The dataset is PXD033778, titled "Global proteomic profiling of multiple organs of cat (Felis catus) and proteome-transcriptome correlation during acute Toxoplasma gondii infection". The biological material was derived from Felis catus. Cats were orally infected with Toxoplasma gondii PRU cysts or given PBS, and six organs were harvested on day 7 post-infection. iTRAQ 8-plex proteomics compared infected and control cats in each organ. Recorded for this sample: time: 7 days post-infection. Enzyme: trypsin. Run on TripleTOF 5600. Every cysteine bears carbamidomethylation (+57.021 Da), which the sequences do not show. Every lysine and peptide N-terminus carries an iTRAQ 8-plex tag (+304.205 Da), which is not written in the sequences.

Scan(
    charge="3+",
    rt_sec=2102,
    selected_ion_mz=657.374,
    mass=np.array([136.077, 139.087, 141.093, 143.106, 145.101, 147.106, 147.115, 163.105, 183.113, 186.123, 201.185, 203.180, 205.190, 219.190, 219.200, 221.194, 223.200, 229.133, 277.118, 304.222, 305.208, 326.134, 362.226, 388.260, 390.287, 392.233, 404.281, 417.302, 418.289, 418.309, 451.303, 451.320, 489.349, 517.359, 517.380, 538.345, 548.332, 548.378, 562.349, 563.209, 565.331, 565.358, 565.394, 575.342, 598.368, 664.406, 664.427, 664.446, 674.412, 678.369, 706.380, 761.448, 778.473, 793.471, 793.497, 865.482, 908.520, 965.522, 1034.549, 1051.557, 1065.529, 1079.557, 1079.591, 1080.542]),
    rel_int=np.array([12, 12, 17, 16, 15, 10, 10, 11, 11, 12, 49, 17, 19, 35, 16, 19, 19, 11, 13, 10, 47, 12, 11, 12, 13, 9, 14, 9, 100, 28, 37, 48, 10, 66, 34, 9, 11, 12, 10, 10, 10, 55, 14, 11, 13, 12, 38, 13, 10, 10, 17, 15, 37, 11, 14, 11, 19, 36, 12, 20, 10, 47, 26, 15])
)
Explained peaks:
  451.320 y1
  565.358 y2
  778.473 y4
  418.289 b1
  517.359 b2
  664.427 b3
  793.471 b4
  908.520 b5
  965.522 b6
  1079.557 b7
  548.332 y2-NH3
  761.448 y4-NH3
Proposed peptide: IVFEDGNINVNK, probability 99%
Molecular formula: C74[13C]14H144N22[15N]2O26 | Theoretical neutral mass: 1969.1094 Da | Share of listed intensity explained: 37% | Bond coverage: 10 of 11 | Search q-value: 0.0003 | Order not fixed by the main ion series: N9-V10